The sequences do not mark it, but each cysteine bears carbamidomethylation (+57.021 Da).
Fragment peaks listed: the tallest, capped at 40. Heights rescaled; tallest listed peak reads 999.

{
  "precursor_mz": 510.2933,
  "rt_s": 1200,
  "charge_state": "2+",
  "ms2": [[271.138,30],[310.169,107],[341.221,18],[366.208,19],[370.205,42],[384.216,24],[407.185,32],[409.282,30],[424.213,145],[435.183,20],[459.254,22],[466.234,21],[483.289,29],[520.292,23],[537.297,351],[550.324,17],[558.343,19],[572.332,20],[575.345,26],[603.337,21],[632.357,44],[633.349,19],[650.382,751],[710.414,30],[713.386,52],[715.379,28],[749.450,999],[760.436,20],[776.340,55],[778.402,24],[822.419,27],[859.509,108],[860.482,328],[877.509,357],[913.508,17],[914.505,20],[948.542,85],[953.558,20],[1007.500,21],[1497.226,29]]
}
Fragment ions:
424.213,y3
537.297,y4
650.382,y5
749.450,y6
877.509,y7
948.542,y8
271.138,b3
370.205,b4
483.289,b5
710.414,b7
407.185,y3-NH3
860.482,y7-NH3
Rank 1: AAQVLLNYK 0.99
PTMs: none | Monoisotopic mass: 1018.5811 Da | Explained intensity: 78% | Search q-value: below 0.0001 | Protein match: phosphoserine transaminase (PDIGIT_LOCUS7064, A0A9W4XQR0) | Observed mass: 1018.572 Da | Order not shown by the fragments: Y8-K9

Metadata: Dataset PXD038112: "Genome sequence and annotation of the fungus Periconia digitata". Biological source: Periconia digitata. Experimental condition: strain: Y3 (CNCM I-4278); material: mycelium. Proteolytic enzyme: trypsin. Run on timsTOF Pro.